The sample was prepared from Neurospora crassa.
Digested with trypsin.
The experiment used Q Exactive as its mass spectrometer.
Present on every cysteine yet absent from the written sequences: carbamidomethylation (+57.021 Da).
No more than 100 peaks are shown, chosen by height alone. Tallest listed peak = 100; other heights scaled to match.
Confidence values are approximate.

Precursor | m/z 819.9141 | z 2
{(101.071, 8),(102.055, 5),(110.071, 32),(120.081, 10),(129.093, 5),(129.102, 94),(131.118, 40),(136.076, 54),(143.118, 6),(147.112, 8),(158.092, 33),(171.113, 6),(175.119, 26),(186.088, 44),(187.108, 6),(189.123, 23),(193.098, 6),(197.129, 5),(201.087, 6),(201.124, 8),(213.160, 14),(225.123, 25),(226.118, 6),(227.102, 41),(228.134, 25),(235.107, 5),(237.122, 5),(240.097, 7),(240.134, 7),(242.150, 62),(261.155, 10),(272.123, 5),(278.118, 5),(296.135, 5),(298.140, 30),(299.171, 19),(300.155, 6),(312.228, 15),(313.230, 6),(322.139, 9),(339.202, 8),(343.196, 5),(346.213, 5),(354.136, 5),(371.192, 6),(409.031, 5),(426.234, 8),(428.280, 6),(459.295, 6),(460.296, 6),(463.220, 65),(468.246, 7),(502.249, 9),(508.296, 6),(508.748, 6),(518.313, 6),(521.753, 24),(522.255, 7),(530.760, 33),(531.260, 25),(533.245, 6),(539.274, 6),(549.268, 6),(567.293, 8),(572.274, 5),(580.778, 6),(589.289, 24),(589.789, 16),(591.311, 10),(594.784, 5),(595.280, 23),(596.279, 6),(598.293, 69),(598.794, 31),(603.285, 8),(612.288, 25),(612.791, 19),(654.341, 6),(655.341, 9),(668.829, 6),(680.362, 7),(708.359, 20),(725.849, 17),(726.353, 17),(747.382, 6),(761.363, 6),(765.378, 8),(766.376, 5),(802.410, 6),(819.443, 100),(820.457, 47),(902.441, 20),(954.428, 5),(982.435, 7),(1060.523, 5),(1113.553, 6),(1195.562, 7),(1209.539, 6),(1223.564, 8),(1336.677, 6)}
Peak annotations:
mz,ion
189.12,y2
591.31,y11^2
242.15,b2
343.20,b3
595.28,b5
708.36,b6
765.38,b7
902.44,b8
502.25,b9^2
1060.52,b10
530.76,b10^2
1223.56,b11
612.29,b11^2
1336.68,b12
668.83,b12^2
725.85,b13^2
761.36,b14^2
171.11,y2-H2O
225.12,b2-NH3
747.38,b7-H2O
521.75,b10-H2O^2
603.29,b11-H2O^2
296.14,int. GHT
299.17,int. INA
322.14,int. TGY
354.14,int. TDH
101.07,Q immonium
110.07,H immonium
136.08,Y immonium
522.26,b10-H2O^2 M+1
531.26,b10^2 M+1
596.28,b5 M+1
612.79,b11^2 M+1
726.35,b13^2 M+1
766.38,b7 M+1
Peptide: LQTDHIGHTGYINAV 0.99
Theoretical neutral mass: 1637.8162 Da
Precursor error: -1.5 ppm
Share of listed intensity explained: 36%
Protein match: Small ribosomal subunit protein RACK1 (cpc-2, Q01369)
Position in protein: 184-198
Protein's organism: Neurospora crassa
Peptide ends: one end was not made by the enzyme